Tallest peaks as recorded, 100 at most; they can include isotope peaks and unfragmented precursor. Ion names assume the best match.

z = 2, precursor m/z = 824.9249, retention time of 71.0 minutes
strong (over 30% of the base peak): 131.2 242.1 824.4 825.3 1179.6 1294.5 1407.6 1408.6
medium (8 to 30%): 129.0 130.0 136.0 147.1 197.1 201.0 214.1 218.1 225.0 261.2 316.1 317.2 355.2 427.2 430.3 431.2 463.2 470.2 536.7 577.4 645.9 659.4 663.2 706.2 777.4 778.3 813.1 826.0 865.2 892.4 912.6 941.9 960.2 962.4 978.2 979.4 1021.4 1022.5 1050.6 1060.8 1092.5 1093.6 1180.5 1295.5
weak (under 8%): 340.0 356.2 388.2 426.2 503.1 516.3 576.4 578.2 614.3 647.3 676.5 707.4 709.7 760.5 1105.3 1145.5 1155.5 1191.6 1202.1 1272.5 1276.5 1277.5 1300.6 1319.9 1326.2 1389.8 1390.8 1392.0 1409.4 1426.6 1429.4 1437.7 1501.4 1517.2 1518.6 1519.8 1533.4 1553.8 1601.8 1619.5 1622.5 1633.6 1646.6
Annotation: y1 +K at 147.1 | y2 +A at 218.1 | y3 +V at 317.2 | y4 +I at 430.3 | y5 +F at 577.4 | y6 +E at 706.2 | y7 +A at 777.4 | y8 +D at 892.4 | y9 +E at 1021.4 | y10 +A at 1092.5 | y11 +S at 1179.6 | y12 +D at 1294.5 | y13 +L at 1407.6 | b2 +LQ at 242.1 | b3 +L at 355.2 | b4 +D at 470.2 | y1-H2O at 129.0 | y2-NH3 at 201.0 | y12-H2O at 1276.5 | y14-NH3 at 1518.6 | b2-NH3 at 225.0 | a2 at 214.1 | b3 isotope at 356.2 | y10 isotope at 1093.6 | y11 isotope at 1180.5 | y12 isotope at 1295.5 | y13 isotope at 1408.6 | y14-NH3 isotope at 1519.8
Top hit: LQLDSAEDAEFIVAK
Certainty: 0.99
Calculated monoisotopic mass: 1647.8356 Da
Precursor mass error: -0.2 ppm
Matched intensity: 49%
Bond coverage: 13 of 14
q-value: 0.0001
Precursor neutral mass: 1647.835 Da

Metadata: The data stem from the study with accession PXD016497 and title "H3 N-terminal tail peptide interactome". Source organism: Xenopus laevis. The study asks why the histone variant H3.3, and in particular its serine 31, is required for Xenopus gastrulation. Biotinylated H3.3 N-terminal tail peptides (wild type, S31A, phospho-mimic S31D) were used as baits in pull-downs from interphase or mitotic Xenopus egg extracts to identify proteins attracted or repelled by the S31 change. Proteins were subjected to digestion with trypsin. Peptides were fragmented with HCD and the spectra were recorded on Orbitrap Fusion. Expect fragment mass errors of up to 0.5 m/z.